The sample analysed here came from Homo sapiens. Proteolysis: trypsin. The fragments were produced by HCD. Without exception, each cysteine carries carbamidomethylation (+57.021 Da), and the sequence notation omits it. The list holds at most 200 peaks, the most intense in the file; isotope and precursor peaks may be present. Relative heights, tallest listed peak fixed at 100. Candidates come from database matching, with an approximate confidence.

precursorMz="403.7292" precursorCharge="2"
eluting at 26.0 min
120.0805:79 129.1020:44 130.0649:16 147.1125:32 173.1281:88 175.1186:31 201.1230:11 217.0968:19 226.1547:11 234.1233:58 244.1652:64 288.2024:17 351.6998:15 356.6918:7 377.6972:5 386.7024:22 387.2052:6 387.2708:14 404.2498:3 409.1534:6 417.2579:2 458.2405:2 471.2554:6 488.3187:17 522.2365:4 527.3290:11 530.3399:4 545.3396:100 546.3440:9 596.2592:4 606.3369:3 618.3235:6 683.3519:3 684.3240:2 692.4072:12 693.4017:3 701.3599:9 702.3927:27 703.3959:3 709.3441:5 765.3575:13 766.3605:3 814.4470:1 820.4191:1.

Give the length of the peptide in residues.
Residue count: 7.

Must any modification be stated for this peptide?
No, none.

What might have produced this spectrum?
NFGTVLR
Certainty: 99%

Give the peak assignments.
- y5, 545.3396
- int(TV-CO), 173.1281
- immonium F, 120.0805
- a2, 234.1233
- y1, 175.1186
- y4, 488.3187
- y2, 288.2024
- y3, 387.2708
- y6, 692.4072
- int(TV), 201.1230
- y5-H2O, 527.3290
- y5 iso1, 546.3440

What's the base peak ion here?
m/z 545.3396 is labelled y5, which refers to the last 5 residues (GTVLR), charge 1+.

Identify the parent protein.
Nucleosome-remodeling factor subunit BPTF (BPTF, Q12830), residues 255 to 261.